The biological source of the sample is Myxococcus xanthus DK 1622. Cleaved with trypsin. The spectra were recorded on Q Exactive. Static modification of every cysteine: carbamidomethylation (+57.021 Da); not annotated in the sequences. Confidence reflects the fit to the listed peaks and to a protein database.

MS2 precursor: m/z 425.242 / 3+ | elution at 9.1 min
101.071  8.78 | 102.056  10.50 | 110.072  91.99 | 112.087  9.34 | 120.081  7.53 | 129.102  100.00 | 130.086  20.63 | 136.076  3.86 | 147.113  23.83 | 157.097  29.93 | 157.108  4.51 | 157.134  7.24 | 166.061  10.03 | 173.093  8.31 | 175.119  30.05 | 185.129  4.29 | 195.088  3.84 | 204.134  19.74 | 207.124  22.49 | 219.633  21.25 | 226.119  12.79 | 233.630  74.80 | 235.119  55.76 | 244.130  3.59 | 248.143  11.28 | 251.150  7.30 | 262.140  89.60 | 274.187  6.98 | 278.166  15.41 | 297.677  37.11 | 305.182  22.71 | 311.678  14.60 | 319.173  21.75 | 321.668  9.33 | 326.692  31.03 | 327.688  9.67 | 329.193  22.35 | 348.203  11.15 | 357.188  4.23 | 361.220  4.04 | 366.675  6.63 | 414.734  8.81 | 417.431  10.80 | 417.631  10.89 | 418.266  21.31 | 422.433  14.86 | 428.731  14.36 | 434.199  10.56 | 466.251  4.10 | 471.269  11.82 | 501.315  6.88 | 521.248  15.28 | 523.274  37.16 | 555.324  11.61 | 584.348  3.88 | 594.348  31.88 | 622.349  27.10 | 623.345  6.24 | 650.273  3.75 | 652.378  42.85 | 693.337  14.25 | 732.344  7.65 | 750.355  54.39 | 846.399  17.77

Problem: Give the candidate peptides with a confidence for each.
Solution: RTAHGVPHITGK (confidence 0.99)

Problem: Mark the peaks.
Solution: {"y1": 147.113, "y2": 204.134, "y3": 305.182, "y4": 418.266, "y5": 555.324, "y5 2+": 278.166, "y6": 652.378, "y6 2+": 326.692, "b3": 329.193, "b4": 466.251, "b4 2+": 233.630, "b5": 523.274, "b5 2+": 262.140, "b6 2+": 311.678, "b8 2+": 428.731, "y1-H2O": 129.102, "y1-NH3": 130.086, "int(TA)": 173.093, "int(HG)": 195.088, "int(PH-CO)": 207.124, "int(PH)": 235.119, "int(HI)": 251.150, "int(PHI)": 348.203, "imm. H": 110.072, "imm. R-NH3": 112.087}
Further peaks fit a co-eluting peptide: VGATCVSR (2+, m/z 425.22): b2 157.097, y1 175.119, y3 361.220, y4 521.248, y6 693.337, y7 750.355